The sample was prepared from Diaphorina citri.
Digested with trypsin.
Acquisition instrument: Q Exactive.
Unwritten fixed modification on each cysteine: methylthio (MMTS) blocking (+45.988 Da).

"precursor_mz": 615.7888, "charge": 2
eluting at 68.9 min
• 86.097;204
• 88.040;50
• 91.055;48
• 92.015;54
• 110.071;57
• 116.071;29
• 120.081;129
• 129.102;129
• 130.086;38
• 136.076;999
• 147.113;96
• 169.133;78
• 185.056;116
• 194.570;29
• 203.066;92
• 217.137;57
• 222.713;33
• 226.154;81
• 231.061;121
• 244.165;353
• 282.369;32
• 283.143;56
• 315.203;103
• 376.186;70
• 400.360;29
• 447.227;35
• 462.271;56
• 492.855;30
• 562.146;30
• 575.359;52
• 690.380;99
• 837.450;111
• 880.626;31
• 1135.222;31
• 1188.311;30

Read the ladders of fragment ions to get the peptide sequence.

The neutral mass is 1229.563 Da for the 2+ precursor at m/z 615.7888.

We read the y series from the C-terminus, starting from water plus a proton (19.018):
y1 147.113: +128.095 = K
y2 244.165: +97.052 = P
y3 315.203: +71.038 = A
y4 462.271: +147.068 = F
y5 575.359: +113.088 = L/I
y6 690.380: +115.021 = D
y7 837.450: +147.070 = F
MH+ minus the last y ion: 393.12 = an unresolved gap

Putting the steps together: (393.12 Da)FDLFAPK. This is not a full sequence. Mass does not tell L from I, so L stands for either.

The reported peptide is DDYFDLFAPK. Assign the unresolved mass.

393.12 = DDY (calculated 393.117)
The peptide's calculated mass is 1229.560 Da.

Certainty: near certain, 99%
Ions assigned: 86.097: imm L/I; 88.040: a1; 120.081: imm F; 129.102: y1-H2O; 130.086: y1-NH3; 136.076: imm Y; 147.113: y1; 203.066: a2; 226.154: y2-H2O; 231.061: b2; 244.165: y2; 315.203: y3; 376.186: int FDL; 447.227: int DLFA; 462.271: y4; 575.359: y5; 690.380: y6; 837.450: y7